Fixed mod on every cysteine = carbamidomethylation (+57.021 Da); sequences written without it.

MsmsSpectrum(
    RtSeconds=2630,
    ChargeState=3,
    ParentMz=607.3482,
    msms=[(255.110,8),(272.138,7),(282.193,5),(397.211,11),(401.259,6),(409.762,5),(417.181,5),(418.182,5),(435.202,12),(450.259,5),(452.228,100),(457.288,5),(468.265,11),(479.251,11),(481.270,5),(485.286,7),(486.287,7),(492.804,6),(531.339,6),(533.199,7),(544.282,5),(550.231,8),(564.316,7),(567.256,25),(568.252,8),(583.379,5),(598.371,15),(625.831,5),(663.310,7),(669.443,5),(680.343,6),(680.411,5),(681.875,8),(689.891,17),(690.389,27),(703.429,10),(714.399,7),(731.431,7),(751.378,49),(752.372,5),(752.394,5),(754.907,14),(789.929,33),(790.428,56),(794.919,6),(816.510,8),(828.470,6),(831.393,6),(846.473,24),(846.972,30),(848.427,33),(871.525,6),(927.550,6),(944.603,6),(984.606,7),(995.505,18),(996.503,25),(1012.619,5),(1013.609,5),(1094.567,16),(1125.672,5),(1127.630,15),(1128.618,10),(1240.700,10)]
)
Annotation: {"y3": 452.23, "y13^2 iso1": 790.43, "y6": 751.38, "y7": 848.43, "y13^2": 789.93, "y14^2 iso1": 846.97, "y11^2 iso1": 690.39, "y4": 567.26, "y14^2": 846.47, "y8": 995.51, "y11^2": 689.89, "y9": 1094.57, "y3-NH3": 435.20, "int(PAID)": 397.21, "y4-NH3": 550.23, "y2-NH3": 272.14, "int(AEKR)": 485.29, "y5-NH3": 663.31, "y5": 680.34, "y7-NH3": 831.39, "y10^2": 625.83}
Putative peptide: KIAEKRVFPAIDYNR
Assignment confidence: 0.99
Mods: none
Chemical formula: C83H134N24O22
Intensity explained: 61%
Bond coverage: 11 of 14
Neutral mass: 1819.023 Da

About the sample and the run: Digested with trypsin.